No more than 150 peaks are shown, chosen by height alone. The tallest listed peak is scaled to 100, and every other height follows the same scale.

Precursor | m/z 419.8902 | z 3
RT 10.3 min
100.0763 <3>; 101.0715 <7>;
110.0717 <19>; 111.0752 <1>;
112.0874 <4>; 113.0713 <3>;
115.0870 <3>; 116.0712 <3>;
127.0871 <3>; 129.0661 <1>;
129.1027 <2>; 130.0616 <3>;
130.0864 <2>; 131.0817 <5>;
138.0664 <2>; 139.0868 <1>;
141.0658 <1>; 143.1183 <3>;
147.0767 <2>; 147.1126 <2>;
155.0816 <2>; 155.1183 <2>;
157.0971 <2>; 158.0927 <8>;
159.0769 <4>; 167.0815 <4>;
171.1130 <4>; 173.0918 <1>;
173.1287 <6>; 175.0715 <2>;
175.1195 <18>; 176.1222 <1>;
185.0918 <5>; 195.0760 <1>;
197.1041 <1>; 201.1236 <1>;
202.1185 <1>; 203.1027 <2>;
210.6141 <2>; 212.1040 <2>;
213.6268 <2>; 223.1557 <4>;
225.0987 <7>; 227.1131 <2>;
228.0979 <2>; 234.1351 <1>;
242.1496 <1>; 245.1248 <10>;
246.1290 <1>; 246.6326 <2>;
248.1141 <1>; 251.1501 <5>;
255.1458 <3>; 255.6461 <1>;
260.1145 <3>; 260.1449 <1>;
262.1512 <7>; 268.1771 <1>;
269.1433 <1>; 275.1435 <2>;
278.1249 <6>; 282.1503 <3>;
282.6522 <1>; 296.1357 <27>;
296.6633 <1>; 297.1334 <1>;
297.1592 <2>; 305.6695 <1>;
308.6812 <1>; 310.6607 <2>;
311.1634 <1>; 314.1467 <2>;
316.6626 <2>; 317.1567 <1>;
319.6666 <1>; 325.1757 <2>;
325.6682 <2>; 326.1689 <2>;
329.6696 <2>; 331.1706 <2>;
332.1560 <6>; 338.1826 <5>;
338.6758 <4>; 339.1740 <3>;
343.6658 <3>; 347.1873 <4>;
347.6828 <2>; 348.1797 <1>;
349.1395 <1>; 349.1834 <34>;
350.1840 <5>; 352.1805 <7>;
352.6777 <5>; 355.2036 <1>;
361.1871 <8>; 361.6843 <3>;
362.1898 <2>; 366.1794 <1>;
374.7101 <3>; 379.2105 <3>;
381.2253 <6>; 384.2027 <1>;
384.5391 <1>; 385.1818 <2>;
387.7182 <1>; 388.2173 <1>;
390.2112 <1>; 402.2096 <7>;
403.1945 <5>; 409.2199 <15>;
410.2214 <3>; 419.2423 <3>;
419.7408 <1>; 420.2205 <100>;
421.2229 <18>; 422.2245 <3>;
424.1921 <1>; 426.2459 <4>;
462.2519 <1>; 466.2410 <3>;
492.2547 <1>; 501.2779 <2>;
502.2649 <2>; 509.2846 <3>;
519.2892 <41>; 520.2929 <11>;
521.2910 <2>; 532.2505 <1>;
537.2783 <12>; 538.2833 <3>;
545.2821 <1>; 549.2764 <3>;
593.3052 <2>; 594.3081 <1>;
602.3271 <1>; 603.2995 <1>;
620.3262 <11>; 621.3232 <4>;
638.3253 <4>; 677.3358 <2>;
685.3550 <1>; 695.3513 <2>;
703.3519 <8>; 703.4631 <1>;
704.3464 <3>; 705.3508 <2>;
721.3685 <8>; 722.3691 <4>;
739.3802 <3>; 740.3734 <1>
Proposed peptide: ASHIQTTVASSR - near certain
Formula: C51H88N18O19
Monoisotopic mass: 1256.6473 Da
Cleavages seen: 10 of 11
Fragment matches:
| m/z | ion |
|---|---|
| 101.0715 | immonium Q |
| 110.0717 | immonium H |
| 111.0752 | immonium H isotope |
| 112.0874 | immonium R-NH3 |
| 131.0817 | a2 |
| 141.0658 | b2-H2O |
| 143.1183 | VA-CO internal |
| 147.0767 | SS-CO internal |
| 158.0927 | y1-NH3 |
| 159.0769 | b2 |
| 171.1130 | VA internal |
| 173.1287 | TV-CO internal |
| 175.0715 | SS internal |
| 175.1195 | y1 |
| 176.1222 | y1 isotope |
| 185.0918 | TT-H2O internal |
| 197.1041 | SH-CO internal |
| 201.1236 | TV internal |
| 203.1027 | TT internal |
| 210.6141 | y4++ |
| 223.1557 | HI-CO internal |
| 225.0987 | SH internal |
| 242.1496 | IQ internal |
| 245.1248 | y2-NH3 |
| 246.1290 | y2-NH3 isotope |
| 251.1501 | HI internal |
| 260.1449 | y5++ |
| 262.1512 | y2 |
| 269.1433 | b5++ |
| 278.1249 | b3-H2O |
| 296.1357 | b3 |
| 310.6607 | b6-H2O++ |
| 311.1634 | b6-H2O++ isotope |
| 319.6666 | b6++ |
| 331.1706 | y3-H2O |
| 332.1560 | y3-NH3 |
| 338.1826 | SHI internal |
| 349.1834 | y3 |
| 350.1840 | y3 isotope |
| 361.1871 | b7-H2O++ |
| 379.2105 | HIQ internal |
| 381.2253 | a4 |
| 402.2096 | y4-H2O |
| 403.1945 | y4-NH3 |
| 409.2199 | b4 |
| 410.2214 | b4 isotope |
| 466.2410 | SHIQ internal |
| 501.2779 | y5-H2O |
| 502.2649 | y5-NH3 |
| 509.2846 | a5 |
| 519.2892 | y5 |
| 520.2929 | y5 isotope |
| 537.2783 | b5 |
| 538.2833 | b5 isotope |
| 602.3271 | y6-H2O |
| 638.3253 | b6 |
| 721.3685 | b7-H2O |
| 722.3691 | b7-H2O isotope |
| 739.3802 | b7 |

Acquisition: The sample was digested using trypsin. Which fragmentation method? HCD.